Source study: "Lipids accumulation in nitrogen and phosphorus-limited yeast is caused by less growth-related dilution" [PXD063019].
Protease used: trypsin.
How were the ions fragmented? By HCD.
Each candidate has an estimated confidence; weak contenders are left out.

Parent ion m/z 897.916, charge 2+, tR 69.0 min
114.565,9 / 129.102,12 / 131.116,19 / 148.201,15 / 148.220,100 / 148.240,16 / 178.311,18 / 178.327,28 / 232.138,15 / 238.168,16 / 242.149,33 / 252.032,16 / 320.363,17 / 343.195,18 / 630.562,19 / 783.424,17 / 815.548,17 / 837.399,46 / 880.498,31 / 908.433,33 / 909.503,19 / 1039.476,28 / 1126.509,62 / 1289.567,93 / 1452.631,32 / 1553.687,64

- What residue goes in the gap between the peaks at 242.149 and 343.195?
  Taking the difference yields 101.046, in agreement with threonine (T), residue mass 101.048.

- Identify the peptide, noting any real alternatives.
  IQTYYSMAGGQSFWR (prob. 99%)

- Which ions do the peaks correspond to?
  837.399	y7
908.433	y8
1039.476	y9
1126.509	y10
1289.567	y11
1452.631	y12
1553.687	y13
242.149	b2
343.195	b3

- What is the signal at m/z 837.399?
  Identity of m/z 837.399: y7 - the last 7 residues (GGQSFWR), charge 1+.